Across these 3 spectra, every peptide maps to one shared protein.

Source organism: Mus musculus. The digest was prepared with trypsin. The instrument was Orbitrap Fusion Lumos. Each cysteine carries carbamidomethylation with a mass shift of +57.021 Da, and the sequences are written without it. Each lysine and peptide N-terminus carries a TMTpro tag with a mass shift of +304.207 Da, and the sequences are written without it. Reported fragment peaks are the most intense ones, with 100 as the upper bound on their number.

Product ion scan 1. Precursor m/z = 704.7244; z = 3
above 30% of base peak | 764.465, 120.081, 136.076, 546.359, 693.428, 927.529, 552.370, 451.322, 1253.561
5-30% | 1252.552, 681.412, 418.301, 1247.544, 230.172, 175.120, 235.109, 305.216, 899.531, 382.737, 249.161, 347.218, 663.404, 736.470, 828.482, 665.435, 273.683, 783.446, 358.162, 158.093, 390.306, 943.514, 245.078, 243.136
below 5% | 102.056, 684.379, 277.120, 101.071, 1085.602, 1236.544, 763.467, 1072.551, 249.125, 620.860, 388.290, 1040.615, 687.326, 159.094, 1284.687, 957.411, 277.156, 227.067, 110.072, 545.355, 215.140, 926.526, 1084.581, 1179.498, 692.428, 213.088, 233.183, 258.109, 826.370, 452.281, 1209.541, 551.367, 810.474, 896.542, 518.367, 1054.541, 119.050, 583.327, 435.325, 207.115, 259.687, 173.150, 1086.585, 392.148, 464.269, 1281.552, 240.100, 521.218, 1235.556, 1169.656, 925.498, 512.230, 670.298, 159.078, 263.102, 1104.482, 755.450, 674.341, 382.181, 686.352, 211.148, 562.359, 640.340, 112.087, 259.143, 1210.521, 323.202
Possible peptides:
1. LQFAYIEDFETK	high
Peaks accounted for:
y1: 451.322
y2: 552.370
y3: 681.412
y4: 828.482
y5: 943.514
y6: 1072.551
b1: 418.301
b2: 546.359
b3: 693.428
b4: 764.465
b5: 927.529
b6: 1040.615
b7: 1169.656
b8: 1284.687
y3-H2O: 663.404
y4-H2O: 810.474
y5-H2O: 925.498
y6-H2O: 1054.541
a1: 390.306
a2: 518.367
a3: 665.435
a4: 736.470
a5: 899.531
internal AY-CO: 207.115
internal IE-CO: 215.140
internal ED-H2O: 227.067
internal AY: 235.109
internal IE: 243.136
internal ED: 245.078
internal FE-CO: 249.125
internal YI-CO: 249.161
internal DF: 263.102
internal FE: 277.120
internal YI: 277.156
internal IED: 358.162
internal EDF: 392.148
imm. Q: 101.071
imm. E: 102.056
imm. F: 120.081
imm. Y: 136.076
intact tag: 305.216

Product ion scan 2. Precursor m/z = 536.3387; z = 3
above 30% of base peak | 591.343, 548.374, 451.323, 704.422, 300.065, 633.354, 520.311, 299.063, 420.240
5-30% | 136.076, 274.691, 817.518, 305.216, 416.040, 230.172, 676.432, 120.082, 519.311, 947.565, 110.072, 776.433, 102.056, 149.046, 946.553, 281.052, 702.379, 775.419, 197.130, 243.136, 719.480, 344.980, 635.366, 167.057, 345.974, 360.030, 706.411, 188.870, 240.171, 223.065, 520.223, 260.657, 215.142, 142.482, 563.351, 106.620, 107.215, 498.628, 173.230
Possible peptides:
1. SQAILEIPK	fairly high
Peaks accounted for:
y1: 451.323
y2: 548.374
y2++: 274.691
b2: 520.311
b3: 591.343
b4: 704.422
b5: 817.518
b6: 946.553
a3: 563.351
a4: 676.432
internal LE-CO: 215.142
internal LE: 243.136
imm. E: 102.056
intact tag: 305.216

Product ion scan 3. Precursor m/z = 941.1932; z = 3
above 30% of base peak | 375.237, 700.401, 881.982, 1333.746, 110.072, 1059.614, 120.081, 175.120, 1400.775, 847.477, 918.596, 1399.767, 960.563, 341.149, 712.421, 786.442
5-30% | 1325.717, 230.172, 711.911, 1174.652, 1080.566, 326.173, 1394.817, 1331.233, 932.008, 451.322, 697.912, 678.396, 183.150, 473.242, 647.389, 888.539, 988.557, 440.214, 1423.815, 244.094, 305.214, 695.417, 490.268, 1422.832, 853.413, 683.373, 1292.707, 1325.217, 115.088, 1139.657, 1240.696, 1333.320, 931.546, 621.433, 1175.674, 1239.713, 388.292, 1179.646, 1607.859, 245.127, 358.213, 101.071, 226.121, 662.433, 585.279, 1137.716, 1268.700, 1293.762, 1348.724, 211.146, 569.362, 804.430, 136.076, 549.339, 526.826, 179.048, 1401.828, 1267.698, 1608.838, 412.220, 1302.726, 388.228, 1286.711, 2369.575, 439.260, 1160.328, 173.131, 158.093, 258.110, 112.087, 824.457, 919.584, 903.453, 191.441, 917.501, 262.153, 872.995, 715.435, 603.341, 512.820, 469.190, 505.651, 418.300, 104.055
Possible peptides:
1. FSRPIFIQEPQDVIFPLDLSR	high
Peaks accounted for:
y1: 175.120
y2: 262.153
y3: 375.237
y4: 490.268
y5: 603.341
y6: 700.401
y7: 847.477
y8: 960.563
y9: 1059.614
y10: 1174.652
y11: 1302.726
y12: 1399.767
b3: 695.417
b6++: 526.826
b8: 1293.762
b8++: 647.389
b9: 1422.832
b9++: 711.911
b11++: 824.457
b12++: 881.982
y1-NH3: 158.093
y2-NH3: 245.127
y3-NH3: 358.213
y4-NH3: 473.242
y6-NH3: 683.373
b3-NH3: 678.396
b4-NH3++: 388.228
b5-NH3: 888.539
a9: 1394.817
internal PLD: 326.173
internal PQD: 341.149
internal PLDL: 439.260
internal PQDV: 440.214
imm. Q: 101.071
imm. R-NH3: 112.087
imm. F: 120.081
intact tag: 305.214
y12 isotope: 1400.775

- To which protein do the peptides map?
  Contactin-6 (Cntn6, Q9JMB8).

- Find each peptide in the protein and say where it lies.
  FSRPIFIQEPQDVIFPLDLSR (23-43), LQFAYIEDFETK (116-127), SQAILEIPK (278-286).

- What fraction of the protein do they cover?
  42 of 1028 residues, which is 4%.